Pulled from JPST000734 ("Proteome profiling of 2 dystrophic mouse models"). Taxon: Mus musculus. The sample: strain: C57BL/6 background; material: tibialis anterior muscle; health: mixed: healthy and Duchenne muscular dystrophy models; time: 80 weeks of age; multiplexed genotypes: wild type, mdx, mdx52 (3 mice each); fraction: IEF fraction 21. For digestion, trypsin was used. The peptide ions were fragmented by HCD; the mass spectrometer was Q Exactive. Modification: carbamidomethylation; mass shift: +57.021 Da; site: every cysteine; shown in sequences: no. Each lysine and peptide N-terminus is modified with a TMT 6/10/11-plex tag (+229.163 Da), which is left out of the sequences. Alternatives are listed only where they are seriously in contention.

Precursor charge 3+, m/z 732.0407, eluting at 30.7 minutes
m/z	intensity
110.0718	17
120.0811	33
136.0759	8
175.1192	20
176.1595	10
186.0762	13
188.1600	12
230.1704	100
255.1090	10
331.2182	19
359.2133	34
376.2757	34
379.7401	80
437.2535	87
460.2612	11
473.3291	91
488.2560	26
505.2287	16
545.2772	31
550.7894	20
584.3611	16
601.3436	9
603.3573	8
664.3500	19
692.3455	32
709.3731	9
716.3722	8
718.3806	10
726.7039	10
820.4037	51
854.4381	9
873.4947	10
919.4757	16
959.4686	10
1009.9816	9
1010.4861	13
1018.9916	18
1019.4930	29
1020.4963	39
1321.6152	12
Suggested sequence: EEGFQVGTEDDREPK, probability 0.99
Modifications: only the fixed ones
Calculated monoisotopic mass: 2193.0955 Da
Matched intensity: 71%
Bond coverage: 10 of 14
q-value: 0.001
Protein: Oxidoreductase-like domain-containing protein 1 (Oxld1, Q9CR10)
Residues: 105-119
Observed mass: 2193.100 Da
Order not fixed by the main ion series: G7-D10, R12-E13
Peaks accounted for: y1 (376.2757), y2 (473.3291), y4++ (379.7401), y5 (873.4947), y5++ (437.2535), b1 (359.2133), b2 (488.2560), b3 (545.2772), b4 (692.3455), b5 (820.4037), b6 (919.4757), b10 (1321.6152), y3-H2O (584.3611), b7-NH3 (959.4686), a1 (331.2182), a2 (460.2612), a4 (664.3500), F immonium (120.0811), tag ion (230.1704)